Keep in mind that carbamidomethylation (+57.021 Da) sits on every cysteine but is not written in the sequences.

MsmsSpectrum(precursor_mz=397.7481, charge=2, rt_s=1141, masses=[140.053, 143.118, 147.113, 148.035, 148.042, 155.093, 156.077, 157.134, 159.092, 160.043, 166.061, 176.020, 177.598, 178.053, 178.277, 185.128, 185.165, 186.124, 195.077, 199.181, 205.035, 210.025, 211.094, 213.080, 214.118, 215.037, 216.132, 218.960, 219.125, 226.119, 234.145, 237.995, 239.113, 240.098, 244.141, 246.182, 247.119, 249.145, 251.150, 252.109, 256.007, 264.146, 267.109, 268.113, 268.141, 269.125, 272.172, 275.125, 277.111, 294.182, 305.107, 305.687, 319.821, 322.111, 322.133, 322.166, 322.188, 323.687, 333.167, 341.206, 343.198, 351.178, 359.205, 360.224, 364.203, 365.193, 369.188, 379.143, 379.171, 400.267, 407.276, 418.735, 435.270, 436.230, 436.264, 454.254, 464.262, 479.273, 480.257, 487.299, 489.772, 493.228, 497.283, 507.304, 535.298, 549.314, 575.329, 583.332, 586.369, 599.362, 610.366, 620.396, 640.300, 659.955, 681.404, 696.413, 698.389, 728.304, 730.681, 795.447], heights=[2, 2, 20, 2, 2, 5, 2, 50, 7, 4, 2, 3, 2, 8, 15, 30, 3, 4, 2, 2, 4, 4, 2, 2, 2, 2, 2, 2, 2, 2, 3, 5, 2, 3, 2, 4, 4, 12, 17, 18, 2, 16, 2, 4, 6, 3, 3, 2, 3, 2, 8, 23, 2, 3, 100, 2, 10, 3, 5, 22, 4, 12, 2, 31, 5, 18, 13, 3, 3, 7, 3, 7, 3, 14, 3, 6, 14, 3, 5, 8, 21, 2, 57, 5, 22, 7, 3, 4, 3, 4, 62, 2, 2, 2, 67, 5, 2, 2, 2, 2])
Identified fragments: 147.113 -> y1, 246.182 -> y2, 360.224 -> y3, 497.283 -> y4, 249.145 -> y4++, 610.366 -> y5, 305.687 -> y5++, 681.404 -> y6, 341.206 -> y6++, 185.128 -> b2, 435.270 -> b4, 549.314 -> b5, 343.198 -> y3-NH3, 479.273 -> y4-H2O, 480.257 -> y4-NH3, 157.134 -> a2, 407.276 -> a4, 186.124 -> int NV-CO, 214.118 -> int NV, 251.150 -> int LH, 252.109 -> int HN, 322.188 -> int ALH, 351.178 -> int HNV, 365.193 -> int LHN, 436.230 -> int ALHN, 464.262 -> int LHNV
Best candidate: LALHNVK
Match confidence: confident, 99%
PTMs: none
Chemical formula: C36H63N11O9
Calculated mass: 793.4810 Da
Mass error: +0.8 ppm
Explained intensity: 56%
Cleavages seen: 6 of 6
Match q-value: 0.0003
From protein: DmX-like protein 2 (DMXL2, Q8TDJ6)
Species: Homo sapiens
Residues the ladder does not order: none

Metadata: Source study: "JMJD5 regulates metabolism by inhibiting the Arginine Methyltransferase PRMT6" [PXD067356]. The study's record names Homo sapiens and Mus musculus. Conditions of this sample: genotype: JMJD5 wild type. Enzymatic digestion was performed using trypsin. Acquired on Orbitrap Fusion Lumos with HCD.